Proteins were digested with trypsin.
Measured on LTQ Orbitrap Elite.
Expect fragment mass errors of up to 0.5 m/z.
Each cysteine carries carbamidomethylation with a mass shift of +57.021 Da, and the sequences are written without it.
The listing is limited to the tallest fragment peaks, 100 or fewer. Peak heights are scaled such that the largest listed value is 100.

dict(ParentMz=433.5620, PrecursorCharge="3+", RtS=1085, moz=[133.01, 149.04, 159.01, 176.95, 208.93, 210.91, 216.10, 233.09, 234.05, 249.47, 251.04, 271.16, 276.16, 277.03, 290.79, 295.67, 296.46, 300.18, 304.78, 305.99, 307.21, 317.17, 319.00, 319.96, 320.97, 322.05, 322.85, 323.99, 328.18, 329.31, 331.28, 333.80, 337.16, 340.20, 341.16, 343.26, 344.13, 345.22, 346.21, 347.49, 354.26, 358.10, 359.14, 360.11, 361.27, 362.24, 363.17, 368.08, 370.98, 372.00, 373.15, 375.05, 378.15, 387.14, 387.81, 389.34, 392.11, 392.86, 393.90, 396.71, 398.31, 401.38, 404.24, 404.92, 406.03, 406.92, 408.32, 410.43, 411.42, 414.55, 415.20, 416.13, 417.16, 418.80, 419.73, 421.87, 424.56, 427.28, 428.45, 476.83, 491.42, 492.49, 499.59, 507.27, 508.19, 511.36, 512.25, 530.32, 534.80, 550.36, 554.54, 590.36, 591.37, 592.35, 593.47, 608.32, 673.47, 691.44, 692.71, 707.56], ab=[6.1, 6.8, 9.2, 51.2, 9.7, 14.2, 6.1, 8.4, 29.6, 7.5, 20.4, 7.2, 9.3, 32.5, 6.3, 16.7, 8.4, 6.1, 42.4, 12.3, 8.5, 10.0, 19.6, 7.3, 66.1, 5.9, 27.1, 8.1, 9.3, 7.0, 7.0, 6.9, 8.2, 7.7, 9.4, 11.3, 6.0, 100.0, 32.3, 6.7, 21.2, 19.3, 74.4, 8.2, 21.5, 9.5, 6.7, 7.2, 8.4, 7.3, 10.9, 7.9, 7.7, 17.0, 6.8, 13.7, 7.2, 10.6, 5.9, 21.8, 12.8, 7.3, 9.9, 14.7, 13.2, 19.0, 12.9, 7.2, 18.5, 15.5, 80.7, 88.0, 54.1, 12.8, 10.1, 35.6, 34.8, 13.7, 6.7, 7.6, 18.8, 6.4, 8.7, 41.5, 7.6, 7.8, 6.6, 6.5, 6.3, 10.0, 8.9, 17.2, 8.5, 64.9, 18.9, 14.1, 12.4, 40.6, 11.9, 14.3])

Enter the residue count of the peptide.
Number of residues: 12.

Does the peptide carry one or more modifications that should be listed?
None to report.

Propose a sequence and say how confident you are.
HGVNVTVTSQEK [firm, 99%]

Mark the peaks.
y2 at 276.16; b6++ at 304.78; b7++ at 354.26; y7++ at 396.71; y3 at 404.24; b8++ at 404.92; b4 at 408.32; y4 at 491.42; y4 isotope at 492.49; b5 at 507.27; b5 isotope at 508.19; y5 at 592.35; y5 isotope at 593.47; b6 at 608.32; y6 at 691.44; b7 at 707.56

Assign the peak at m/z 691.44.
m/z 691.44 is identified as y6, representing the last 6 residues (VTSQEK), charge 1+.

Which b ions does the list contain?
b4, b5, b6, b7 and b8.